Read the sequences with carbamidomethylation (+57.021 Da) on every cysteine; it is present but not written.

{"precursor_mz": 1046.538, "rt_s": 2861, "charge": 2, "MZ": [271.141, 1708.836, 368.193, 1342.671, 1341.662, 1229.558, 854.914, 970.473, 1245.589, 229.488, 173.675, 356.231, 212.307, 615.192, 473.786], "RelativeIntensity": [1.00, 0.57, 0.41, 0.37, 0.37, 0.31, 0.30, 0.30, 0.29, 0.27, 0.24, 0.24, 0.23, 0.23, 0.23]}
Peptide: VGNLPGNVIEEEVYDLFGK (prob. 60%); or other (prob. 40%)
Observed mass: 2091.061 Da
Annotation: b3 = 271.141 | y15 = 1708.836 | internal PGNV = 368.193 | y11 iso1 = 1342.671 | y11 = 1341.662 | y15²⁺ = 854.914 | y8 = 970.473

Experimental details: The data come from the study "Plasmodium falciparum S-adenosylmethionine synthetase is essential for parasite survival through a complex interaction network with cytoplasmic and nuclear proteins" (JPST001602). Biotin labelling (50 µM); streptavidin bead enrichment; SP3 tryptic digestion; nanoLC on HSS-T3 C18 with a 40-min gradient; Orbitrap Exploris 480 positive-mode DDA Top10; label-free quantification in MaxQuant; three technical replicates. The sample: organism: Plasmodium falciparum; strain: NF54; extract: streptavidin pull-down of biotinylated proteins; method: nanoLC-MS/MS Orbitrap Exploris 480 DDA positive mode. Proteolytic enzyme: trypsin. Frag. method: HCD.